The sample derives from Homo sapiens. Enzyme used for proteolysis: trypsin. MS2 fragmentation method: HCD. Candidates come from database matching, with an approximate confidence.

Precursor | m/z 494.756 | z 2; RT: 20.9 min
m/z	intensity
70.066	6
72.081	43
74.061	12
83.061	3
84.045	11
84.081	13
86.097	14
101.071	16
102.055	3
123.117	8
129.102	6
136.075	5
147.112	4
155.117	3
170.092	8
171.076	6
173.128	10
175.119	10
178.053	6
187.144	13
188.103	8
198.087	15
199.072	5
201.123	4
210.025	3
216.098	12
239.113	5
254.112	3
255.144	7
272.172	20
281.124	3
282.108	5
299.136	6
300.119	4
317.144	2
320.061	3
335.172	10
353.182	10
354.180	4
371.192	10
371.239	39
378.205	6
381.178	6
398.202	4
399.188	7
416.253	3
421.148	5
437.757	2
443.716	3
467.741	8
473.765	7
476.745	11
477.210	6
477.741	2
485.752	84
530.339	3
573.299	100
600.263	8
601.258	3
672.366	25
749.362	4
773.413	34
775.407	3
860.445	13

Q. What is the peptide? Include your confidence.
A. QSTVSDVPR, near certain

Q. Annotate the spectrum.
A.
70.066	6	immonium P
72.081	43	immonium V
74.061	12	immonium T
83.061	3	unassigned
84.045	11	immonium Q-17
84.081	13	unassigned
86.097	14	unassigned
101.071	16	a1
102.055	3	unassigned
123.117	8	unassigned
129.102	6	unassigned
136.075	5	unassigned
147.112	4	unassigned
155.117	3	unassigned
170.092	8	unassigned
171.076	6	unassigned
173.128	10	internal TV-28
175.119	10	y1
178.053	6	unassigned
187.144	13	unassigned
188.103	8	a2
198.087	15	b2-18
199.072	5	b2-17
201.123	4	internal TV
210.025	3	unassigned
216.098	12	b2
239.113	5	unassigned
254.112	3	unassigned
255.144	7	y2-17
272.172	20	y2
281.124	3	unassigned
282.108	5	unassigned
299.136	6	b3-18
300.119	4	b3-17
317.144	2	b3
320.061	3	unassigned
335.172	10	unassigned
353.182	10	unassigned
354.180	4	unassigned
371.192	10	unassigned
371.239	39	y3
378.205	6	y7-18(2+)
381.178	6	unassigned
398.202	4	b4-18
399.188	7	b4-17
416.253	3	unassigned
421.148	5	unassigned
437.757	2	unassigned
443.716	3	unassigned
467.741	8	unassigned
473.765	7	unassigned
476.745	11	unassigned
477.210	6	unassigned
477.741	2	unassigned
485.752	84	prec-18(2+)
530.339	3	unassigned
573.299	100	y5
600.263	8	b6-18
601.258	3	unassigned
672.366	25	y6
749.362	4	unassigned
773.413	34	y7
775.407	3	unassigned
860.445	13	y8

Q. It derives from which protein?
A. Fibronectin (FN1, P02751), residues 1535 to 1543.